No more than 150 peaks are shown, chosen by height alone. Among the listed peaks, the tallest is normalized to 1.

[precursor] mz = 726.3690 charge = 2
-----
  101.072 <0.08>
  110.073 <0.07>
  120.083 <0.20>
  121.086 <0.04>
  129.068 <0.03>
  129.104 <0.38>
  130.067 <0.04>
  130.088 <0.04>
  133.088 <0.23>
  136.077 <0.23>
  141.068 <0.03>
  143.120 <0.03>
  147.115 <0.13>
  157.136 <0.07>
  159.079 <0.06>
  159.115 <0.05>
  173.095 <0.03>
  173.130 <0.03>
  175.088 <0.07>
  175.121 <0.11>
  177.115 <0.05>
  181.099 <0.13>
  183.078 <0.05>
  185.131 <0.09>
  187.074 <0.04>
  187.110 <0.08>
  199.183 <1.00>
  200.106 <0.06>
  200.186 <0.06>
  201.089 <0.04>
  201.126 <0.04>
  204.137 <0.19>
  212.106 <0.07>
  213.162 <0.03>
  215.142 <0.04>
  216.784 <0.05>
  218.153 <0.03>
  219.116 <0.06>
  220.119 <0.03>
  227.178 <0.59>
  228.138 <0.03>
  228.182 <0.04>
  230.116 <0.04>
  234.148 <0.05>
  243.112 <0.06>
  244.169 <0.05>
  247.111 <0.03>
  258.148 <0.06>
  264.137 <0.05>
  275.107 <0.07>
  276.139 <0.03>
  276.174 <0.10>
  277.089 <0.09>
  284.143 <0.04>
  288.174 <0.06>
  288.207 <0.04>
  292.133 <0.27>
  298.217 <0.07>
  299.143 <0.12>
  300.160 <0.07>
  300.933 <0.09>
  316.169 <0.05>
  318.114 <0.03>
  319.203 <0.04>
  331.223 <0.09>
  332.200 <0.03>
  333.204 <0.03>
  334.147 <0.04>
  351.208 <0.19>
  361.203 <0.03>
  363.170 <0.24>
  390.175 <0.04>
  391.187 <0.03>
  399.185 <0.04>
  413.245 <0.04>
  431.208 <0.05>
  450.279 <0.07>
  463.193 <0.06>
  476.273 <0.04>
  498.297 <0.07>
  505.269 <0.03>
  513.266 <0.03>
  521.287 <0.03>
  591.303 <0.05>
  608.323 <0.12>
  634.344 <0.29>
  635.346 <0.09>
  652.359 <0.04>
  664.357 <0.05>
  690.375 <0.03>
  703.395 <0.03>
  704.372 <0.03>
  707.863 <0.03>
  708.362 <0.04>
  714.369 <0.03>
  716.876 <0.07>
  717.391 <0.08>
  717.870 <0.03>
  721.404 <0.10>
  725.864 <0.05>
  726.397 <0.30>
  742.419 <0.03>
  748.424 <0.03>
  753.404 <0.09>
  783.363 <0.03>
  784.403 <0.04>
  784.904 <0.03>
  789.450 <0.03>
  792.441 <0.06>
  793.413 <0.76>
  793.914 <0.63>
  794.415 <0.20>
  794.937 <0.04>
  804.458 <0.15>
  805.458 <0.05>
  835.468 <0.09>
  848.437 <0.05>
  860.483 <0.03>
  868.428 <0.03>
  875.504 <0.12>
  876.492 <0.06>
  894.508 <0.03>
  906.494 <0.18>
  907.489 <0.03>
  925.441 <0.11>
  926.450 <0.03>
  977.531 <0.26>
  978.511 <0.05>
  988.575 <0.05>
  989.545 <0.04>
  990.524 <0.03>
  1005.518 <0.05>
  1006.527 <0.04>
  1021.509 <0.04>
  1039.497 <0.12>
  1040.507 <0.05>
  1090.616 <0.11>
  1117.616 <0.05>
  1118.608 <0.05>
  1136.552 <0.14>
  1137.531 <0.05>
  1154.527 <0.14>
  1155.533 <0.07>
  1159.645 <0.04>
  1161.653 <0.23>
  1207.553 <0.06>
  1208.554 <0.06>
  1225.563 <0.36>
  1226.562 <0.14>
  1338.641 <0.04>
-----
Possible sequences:
  LLADNGDTW(+15.99)VFKG, probability 0.75
Fragment ions: 120.083 (immonium F); 121.086 (immonium F isotope); 187.110 (y2-NH3); 199.183 (a2); 200.186 (a2 isotope); 204.137 (y2); 227.178 (b2); 228.182 (b2 isotope); 298.217 (b3); 300.160 (internal LAD); 351.208 (y3); 413.245 (b4); 450.279 (y4); 652.359 (y5); 753.404 (y6); 783.363 (b8-NH3); 868.428 (y7); 1039.497 (y9); 1040.507 (y9 isotope); 1154.527 (y10); 1155.533 (y10 isotope); 1207.553 (y11-H2O); 1208.554 (y11-H2O isotope); 1225.563 (y11); 1226.562 (y11 isotope); 1338.641 (y12)

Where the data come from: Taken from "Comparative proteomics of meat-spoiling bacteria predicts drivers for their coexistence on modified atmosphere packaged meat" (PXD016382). Sample conditions: material: bacterial cells; medium: meat simulation medium; time: exponential growth phase. Digestion: trypsin. Measured on Q Exactive HF-X (HCD).